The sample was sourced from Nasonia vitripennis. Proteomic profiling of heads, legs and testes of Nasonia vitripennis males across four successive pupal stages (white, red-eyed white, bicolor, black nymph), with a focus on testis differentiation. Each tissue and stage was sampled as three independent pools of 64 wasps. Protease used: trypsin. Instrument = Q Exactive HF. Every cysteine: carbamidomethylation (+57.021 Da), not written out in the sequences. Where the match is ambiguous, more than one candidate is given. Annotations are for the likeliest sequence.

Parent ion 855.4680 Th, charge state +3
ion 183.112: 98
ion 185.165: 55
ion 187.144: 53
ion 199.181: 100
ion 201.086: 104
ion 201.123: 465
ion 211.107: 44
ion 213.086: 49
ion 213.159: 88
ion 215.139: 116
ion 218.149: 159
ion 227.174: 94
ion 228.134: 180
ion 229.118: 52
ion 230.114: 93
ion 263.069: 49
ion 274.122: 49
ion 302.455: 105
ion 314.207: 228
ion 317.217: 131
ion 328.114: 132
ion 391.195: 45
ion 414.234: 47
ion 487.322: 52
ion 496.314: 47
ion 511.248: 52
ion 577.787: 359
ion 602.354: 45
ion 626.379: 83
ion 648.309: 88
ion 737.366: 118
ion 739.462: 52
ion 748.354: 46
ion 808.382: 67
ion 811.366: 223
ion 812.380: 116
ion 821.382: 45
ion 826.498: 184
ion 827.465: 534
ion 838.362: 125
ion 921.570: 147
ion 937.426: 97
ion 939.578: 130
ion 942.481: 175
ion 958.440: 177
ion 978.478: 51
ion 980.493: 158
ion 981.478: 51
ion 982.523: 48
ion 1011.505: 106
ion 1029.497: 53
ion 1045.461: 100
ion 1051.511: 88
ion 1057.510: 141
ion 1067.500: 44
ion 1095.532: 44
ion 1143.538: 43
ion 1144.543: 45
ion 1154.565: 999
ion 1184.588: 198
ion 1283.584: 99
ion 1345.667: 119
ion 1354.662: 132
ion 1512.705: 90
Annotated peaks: y2 +AK (218.15); y3 +V (317.22); y5 +AV (487.32); y6 +D (602.35); y8 +PQ (827.47); y8(2+) (414.23); y9 +D (942.48); y10 +D (1057.51); y11 +P (1154.57); y11(2+) (577.79); y13 +AE (1354.66); y15 +SA (1512.71); b2 +TV (201.12); b3 +L (314.21); b8 (826.50); b9 +L (939.58); y15-NH3(2+) (748.35); b2-H2O (183.11); b5-H2O (496.31); b9-H2O (921.57); internal VL-CO (185.17); internal LL-CO (199.18); internal AE (201.09); internal PD (213.09); internal VL (213.16); internal LL (227.17); internal SAA (230.11); internal PDD (328.11); internal PQDAV (511.25)
Peptide matches:
1. TVLLSLQALLSAAEPDDPQDAVVAK (99%)
Mods: none; Chemical formula: C113H190N28O39; Calculated monoisotopic mass: 2563.3745 Da; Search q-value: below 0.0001; From protein: E2 ubiquitin-conjugating enzyme (A0A7M7Q5W1); Taxon: Nasonia vitripennis